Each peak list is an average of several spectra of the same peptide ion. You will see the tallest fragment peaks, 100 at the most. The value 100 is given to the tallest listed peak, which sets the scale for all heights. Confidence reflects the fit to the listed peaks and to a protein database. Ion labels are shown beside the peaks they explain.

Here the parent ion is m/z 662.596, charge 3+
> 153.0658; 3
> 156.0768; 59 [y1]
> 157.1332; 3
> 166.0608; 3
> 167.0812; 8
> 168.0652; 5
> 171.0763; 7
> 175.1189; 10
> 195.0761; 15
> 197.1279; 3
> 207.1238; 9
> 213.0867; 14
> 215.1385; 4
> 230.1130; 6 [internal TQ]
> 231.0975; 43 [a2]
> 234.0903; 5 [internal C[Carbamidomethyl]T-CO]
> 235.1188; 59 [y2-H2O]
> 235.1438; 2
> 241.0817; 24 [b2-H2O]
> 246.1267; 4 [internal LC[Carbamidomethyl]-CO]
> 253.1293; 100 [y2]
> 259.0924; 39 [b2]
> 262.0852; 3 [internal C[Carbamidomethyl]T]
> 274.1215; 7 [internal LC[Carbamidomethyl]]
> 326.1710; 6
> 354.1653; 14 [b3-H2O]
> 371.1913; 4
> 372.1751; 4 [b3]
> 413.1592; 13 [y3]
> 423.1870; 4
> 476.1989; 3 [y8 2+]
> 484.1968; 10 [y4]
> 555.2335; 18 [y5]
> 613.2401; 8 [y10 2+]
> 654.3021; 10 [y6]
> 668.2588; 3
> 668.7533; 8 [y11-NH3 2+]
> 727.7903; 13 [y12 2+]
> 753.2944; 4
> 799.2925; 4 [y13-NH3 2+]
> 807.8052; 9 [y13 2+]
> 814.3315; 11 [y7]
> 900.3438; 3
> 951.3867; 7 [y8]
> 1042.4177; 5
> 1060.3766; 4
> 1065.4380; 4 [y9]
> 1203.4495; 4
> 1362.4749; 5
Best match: EELC[Carbamidomethyl]TQC[Carbamidomethyl]NHC[Carbamidomethyl]VAAC[Carbamidomethyl]PH
Conf.: almost certain, 99%
Modified residues: carbamidomethylation on C4, carbamidomethylation on C7, carbamidomethylation on C10 and carbamidomethylation on C14; Chemical formula: C77H120N26O28S4; Calculated mass: 1984.7648 Da; Intensity explained: 79%; Backbone bonds with an ion: 13 of 15; Species: Escherichia coli; Order not fixed by the main ion series: T5-Q6

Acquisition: Sample source (organism): Escherichia coli. Note that fragmentation was by HCD.